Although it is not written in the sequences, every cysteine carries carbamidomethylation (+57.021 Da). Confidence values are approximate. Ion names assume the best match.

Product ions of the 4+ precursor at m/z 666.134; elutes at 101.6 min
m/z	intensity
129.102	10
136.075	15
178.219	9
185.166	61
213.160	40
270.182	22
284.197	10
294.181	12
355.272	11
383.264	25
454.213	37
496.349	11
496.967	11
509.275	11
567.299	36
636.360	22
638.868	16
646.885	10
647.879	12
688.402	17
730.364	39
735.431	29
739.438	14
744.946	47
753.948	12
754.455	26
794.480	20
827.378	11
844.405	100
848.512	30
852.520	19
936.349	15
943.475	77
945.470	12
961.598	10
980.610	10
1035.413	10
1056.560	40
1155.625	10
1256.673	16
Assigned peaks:
- 294.181: y2 +FK
- 454.213: y3 +C
- 567.299: y4 +L
- 730.364: y5 +Y
- 844.405: y6 +N
- 943.475: y7 +V
- 1056.560: y8 +L
- 1155.625: y9 +V
- 1256.673: y10 +T
- 213.160: b2 +IV
- 270.182: b3 +G
- 383.264: b4 +L
- 496.349: b5 +I
- 739.438: b7 +QD
- 852.520: b8 +L
- 980.610: b9 +K
- 646.885: b12++ +PNT
- 753.948: b14++ +IT
- 129.102: y1-H2O
- 827.378: y6-NH3
- 744.946: b14-H2O++
- 794.480: b15-H2O++
- 185.166: a2
- 355.272: a4
- 284.197: int GLI
- 136.075: immonium Y
Best match: IVGLIQDLKPNTITVLVNYLCFK (confidence 0.99)
PTMs: only the fixed ones
Molecular formula: C124H205N29O33S
Calculated mass: 2660.4975 Da
Explained intensity: 75%
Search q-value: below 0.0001
Observed mass: 2660.507 Da
Apparently also in the isolation window: EMSCIAEDVIIVTSSLTK (3+, m/z 666.01): y6 636.360, y7 735.431, y8 848.512, b8 936.349, y9 961.598, b9 1035.413

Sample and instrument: Digestion: trypsin. Spectra were acquired by HCD fragmentation; the instrument was Orbitrap Fusion Lumos.